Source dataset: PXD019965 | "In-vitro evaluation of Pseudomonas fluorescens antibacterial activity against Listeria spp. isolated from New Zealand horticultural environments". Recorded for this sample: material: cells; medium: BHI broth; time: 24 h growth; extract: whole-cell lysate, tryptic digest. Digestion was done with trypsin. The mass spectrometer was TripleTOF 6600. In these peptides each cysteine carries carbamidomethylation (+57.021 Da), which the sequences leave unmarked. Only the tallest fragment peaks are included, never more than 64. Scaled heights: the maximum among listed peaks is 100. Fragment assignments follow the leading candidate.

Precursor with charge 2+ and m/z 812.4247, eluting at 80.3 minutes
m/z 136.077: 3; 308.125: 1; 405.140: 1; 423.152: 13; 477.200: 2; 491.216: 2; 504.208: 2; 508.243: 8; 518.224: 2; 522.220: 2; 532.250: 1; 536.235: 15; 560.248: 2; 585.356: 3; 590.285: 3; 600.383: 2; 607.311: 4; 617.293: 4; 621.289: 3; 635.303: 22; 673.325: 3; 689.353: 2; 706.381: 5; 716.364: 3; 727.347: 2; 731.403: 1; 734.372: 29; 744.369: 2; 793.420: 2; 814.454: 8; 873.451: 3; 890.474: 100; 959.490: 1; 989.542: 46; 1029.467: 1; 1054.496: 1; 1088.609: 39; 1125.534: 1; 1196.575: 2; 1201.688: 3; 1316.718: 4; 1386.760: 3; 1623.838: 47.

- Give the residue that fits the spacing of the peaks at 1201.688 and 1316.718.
  The match is aspartate (D): gap 115.030, residue mass 115.027.

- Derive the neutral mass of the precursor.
  1622.835 Da. Working: subtract the proton mass 1.00728 from the m/z, then multiply by 2.

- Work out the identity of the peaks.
  706.38 -> y6; 793.42 -> y7 +S; 890.47 -> y8 +P; 989.54 -> y9 +V; 1088.61 -> y10 +V; 1201.69 -> y11 +I; 1316.72 -> y12 +D; 308.13 -> b3 +SGY; 423.15 -> b4 +D; 536.24 -> b5 +I; 635.30 -> b6 +V; 734.37 -> b7 +V; 873.45 -> y8-NH3; 405.14 -> b4-H2O; 518.22 -> b5-H2O; 617.29 -> b6-H2O; 716.36 -> b7-H2O; 508.24 -> a5; 607.31 -> a6; 1623.84 -> parent; 560.25 -> int PSNNF; 136.08 -> imm Y

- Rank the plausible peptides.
  SGYDIVVPSNNFLAK (near certain)

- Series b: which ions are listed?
  b3, b4, b5, b6 and b7.